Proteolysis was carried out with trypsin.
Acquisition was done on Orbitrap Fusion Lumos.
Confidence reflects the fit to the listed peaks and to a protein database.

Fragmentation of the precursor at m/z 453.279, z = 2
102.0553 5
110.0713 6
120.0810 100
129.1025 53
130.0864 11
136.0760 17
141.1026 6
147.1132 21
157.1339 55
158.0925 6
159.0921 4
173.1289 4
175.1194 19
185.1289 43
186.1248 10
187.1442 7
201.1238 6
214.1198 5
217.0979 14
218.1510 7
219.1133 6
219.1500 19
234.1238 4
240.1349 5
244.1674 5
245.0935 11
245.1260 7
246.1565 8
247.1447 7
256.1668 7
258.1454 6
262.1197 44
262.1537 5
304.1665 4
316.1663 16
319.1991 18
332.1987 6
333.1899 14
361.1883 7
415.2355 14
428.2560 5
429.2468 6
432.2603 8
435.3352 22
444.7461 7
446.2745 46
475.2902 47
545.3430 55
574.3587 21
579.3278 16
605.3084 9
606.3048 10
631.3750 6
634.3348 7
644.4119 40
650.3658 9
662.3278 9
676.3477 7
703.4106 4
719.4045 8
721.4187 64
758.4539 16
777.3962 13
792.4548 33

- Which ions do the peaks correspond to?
  147.1132: y1, 218.1510: y2, 319.1991: y3, 475.2902: y5, 574.3587: y6, 185.1289: b2, 332.1987: b3, 129.1025: y1-H2O, 130.0864: y1-NH3, 201.1238: y2-NH3, 703.4106: y7-H2O, 157.1339: a2, 219.1133: int. AF, 219.1500: int. FV-CO, 240.1349: int. GVT-H2O, 247.1447: int. FV, 256.1668: int. VGV, 258.1454: int. GVT, 304.1665: int. FVG, 120.0810: F immonium

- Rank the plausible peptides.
  1) LAFVGVTAK - 0.99

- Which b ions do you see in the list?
  b2 and b3.